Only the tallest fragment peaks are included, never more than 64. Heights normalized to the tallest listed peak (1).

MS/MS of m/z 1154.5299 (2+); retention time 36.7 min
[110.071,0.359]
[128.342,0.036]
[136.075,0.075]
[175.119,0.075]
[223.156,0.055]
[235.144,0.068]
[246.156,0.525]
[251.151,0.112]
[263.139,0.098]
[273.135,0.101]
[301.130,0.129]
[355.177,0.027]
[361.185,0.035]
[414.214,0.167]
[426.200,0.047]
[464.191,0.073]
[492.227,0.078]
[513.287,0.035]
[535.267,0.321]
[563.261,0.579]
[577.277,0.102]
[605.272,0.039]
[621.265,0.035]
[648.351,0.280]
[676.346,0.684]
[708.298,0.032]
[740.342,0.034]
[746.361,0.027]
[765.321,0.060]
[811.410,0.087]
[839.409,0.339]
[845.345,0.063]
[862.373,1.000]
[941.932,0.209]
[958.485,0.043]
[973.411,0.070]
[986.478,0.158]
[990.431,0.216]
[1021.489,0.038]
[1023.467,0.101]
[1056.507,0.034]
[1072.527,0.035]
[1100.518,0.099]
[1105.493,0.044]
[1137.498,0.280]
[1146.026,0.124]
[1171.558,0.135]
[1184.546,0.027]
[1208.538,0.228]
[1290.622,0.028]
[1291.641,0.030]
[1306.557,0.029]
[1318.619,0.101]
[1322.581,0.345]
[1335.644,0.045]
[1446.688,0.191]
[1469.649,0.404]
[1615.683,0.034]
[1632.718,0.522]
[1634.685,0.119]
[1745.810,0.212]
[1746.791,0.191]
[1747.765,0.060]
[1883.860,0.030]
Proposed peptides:
* VYYHLYFNAFQPGSEMDAR (0.99)
Formula: C107H146N26O30S; Matched intensity: 91%; Bond coverage: 17 of 18; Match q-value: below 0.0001; From protein: Peptidase M1 membrane alanine aminopeptidase (Celly_1304, F0RH91)
Labelled peaks:
[110.071,0.359] immonium H
[128.342,0.036] none
[136.075,0.075] immonium Y
[175.119,0.075] y1+
[223.156,0.055] internal HL-CO
[235.144,0.068] a2+
[246.156,0.525] y2+
[251.151,0.112] internal HL
[263.139,0.098] b2+
[273.135,0.101] internal YH-CO
[301.130,0.129] internal YH
[355.177,0.027] none
[361.185,0.035] y3+
[414.214,0.167] internal YHL
[426.200,0.047] b3+
[464.191,0.073] internal YYH
[492.227,0.078] y4+
[513.287,0.035] none
[535.267,0.321] a4+
[563.261,0.579] b4+
[577.277,0.102] b9-H2O++
[605.272,0.039] none
[621.265,0.035] y5+
[648.351,0.280] a5+
[676.346,0.684] b5+
[708.298,0.032] y6+
[740.342,0.034] none
[746.361,0.027] none
[765.321,0.060] y7+
[811.410,0.087] a6+
[839.409,0.339] b6+
[845.345,0.063] y8-NH3+
[862.373,1.000] y8+
[941.932,0.209] y16++
[958.485,0.043] a7+
[973.411,0.070] y9-NH3+
[986.478,0.158] b7+
[990.431,0.216] y9+
[1021.489,0.038] none
[1023.467,0.101] y17++
[1056.507,0.034] none
[1072.527,0.035] a8+
[1100.518,0.099] b8+
[1105.493,0.044] none
[1137.498,0.280] y10+
[1146.026,0.124] parent-NH3++
[1171.558,0.135] b9+
[1184.546,0.027] none
[1208.538,0.228] y11+
[1290.622,0.028] none
[1291.641,0.030] none
[1306.557,0.029] none
[1318.619,0.101] b10+
[1322.581,0.345] y12+
[1335.644,0.045] none
[1446.688,0.191] b11+
[1469.649,0.404] y13+
[1615.683,0.034] y14-NH3+
[1632.718,0.522] y14+
[1634.685,0.119] none
[1745.810,0.212] y15+
[1746.791,0.191] none
[1747.765,0.060] none
[1883.860,0.030] none

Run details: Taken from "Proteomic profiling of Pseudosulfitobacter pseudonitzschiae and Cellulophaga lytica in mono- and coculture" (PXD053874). Species listed for the study: Cellulophaga lytica and Pseudosulfitobacter pseudonitzschiae. Conditions of this sample: material: cells from agar colonies; medium: RMAR agar (1.2% agar). The peptides result from digestion with trypsin. These are HCD spectra acquired on Orbitrap Exploris 480.